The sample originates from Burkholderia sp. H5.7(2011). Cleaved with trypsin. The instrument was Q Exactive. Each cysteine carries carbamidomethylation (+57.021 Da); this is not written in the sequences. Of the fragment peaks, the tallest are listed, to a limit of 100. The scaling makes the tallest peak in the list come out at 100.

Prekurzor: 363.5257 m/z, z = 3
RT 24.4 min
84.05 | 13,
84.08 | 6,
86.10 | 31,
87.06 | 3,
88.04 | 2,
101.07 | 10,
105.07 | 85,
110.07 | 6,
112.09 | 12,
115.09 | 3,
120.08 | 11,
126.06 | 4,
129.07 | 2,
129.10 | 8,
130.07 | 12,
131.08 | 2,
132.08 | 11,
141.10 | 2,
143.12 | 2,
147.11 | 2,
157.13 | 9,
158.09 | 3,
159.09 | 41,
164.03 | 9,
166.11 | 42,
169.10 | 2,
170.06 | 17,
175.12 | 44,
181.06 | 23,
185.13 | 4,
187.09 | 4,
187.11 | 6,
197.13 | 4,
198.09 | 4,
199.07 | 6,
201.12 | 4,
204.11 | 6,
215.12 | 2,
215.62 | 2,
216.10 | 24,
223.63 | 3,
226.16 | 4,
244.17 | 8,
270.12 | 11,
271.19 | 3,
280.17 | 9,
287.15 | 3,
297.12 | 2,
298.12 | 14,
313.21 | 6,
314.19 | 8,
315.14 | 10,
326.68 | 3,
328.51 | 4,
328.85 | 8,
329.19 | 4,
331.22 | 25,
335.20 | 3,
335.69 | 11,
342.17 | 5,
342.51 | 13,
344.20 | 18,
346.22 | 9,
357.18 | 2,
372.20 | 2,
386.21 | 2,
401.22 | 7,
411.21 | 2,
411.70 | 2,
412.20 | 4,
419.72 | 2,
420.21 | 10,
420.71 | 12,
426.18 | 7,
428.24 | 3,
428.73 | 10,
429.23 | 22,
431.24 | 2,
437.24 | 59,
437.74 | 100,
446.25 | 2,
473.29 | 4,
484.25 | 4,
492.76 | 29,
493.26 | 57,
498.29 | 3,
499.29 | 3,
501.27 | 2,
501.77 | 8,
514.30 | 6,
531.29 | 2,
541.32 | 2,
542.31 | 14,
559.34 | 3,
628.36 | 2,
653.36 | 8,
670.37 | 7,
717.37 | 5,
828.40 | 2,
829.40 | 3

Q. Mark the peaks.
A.
- y6²⁺, 437.24
- y1, 175.12
- y2²⁺, 166.11
- Imm-W, 159.09
- Imm-L/I, 86.10
- y7-NH3²⁺, 492.76
- y2, 331.22
- b2, 216.10
- y3-NH3, 429.23
- y5²⁺, 344.20
- Imm-Q-NH3, 84.05
- Imm-R-NH3, 112.09
- y5-NH3²⁺, 335.69
- Imm-Q, 101.07
- y6-NH3²⁺, 428.73
- y4²⁺, 280.17
- y2-NH3, 314.19
- y5-NH3, 670.37
- b2-NH3, 199.07
- y2-H2O, 313.21
- b2-H2O, 198.09
- y4, 559.34
- y5-H2O²⁺, 335.20
- y3²⁺, 223.63
- y1-NH3, 158.09
- y3-H2O, 428.24
- internal-QLD, 357.18
- y3, 446.25
- y7²⁺, 501.27
- Imm-D, 88.04
- y4-H2O, 541.32

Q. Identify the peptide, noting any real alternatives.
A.
#1 SQWQLDRR (prob. 99%)